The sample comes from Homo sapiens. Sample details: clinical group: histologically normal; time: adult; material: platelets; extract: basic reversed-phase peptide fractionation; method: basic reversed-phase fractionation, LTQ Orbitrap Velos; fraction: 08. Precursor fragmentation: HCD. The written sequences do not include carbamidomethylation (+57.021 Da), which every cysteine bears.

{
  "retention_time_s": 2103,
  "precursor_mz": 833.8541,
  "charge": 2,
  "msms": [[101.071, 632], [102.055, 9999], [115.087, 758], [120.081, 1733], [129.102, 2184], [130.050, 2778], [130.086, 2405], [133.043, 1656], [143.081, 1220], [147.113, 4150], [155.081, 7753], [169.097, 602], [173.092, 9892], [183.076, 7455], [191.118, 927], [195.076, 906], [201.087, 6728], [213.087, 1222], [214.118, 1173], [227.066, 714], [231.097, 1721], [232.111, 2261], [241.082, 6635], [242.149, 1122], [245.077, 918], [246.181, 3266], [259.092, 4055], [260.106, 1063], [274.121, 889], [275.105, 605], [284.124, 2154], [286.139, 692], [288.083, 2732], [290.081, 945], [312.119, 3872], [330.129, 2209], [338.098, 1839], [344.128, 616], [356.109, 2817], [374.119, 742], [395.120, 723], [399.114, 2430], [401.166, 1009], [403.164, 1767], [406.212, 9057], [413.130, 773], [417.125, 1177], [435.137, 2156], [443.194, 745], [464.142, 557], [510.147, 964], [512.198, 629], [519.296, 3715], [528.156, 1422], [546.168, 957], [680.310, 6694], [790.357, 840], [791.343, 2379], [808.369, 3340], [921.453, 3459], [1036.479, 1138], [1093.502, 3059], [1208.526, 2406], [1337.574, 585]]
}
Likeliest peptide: EAEEDGDLQ[+0.9840]CLCVK
Est. probability: 0.99
Other contenders: none close
Calculated mass: 1665.6862 Da
Mass error: +4.5 ppm
Cleavages seen: 11 of 13
Measured neutral mass: 1665.694 Da
Order not shown by the fragments: E1-A2, Q9-C10
Fragment ions: 102.055 (a1) | 173.092 (a2) | 406.212 (y3) | 183.076 (b2-H2O) | 201.087 (b2) | 241.082 (EE-H2O internal) | 147.113 (y1) | 259.092 (EE internal) | 312.119 (b3-H2O) | 519.296 (y4) | 921.453 (y7) | 808.369 (y6) | 246.181 (y2) | 1093.502 (y9) | 356.109 (EED-H2O internal) | 288.083 (DGD internal) | 1208.526 (y10) | 130.086 (y1-NH3) | 791.343 (y6-NH3) | 232.111 (CV-CO internal) | 330.129 (b3) | 129.102 (y1-H2O) | 403.164 (LQ[+0.9840]C internal) | 231.097 (EE-CO internal) | 133.043 (imm(C(cam))) | 417.125 (EDGD internal) | 1036.479 (y8) | 260.106 (CV internal) | 401.166 (DGDL internal) | 290.081 (Q[+0.9840]C internal) | 245.077 (ED internal) | 274.121 (CL internal) | 374.119 (EED internal) | 227.066 (ED-H2O internal) | 286.139 (GDL internal) | 1337.574 (y11)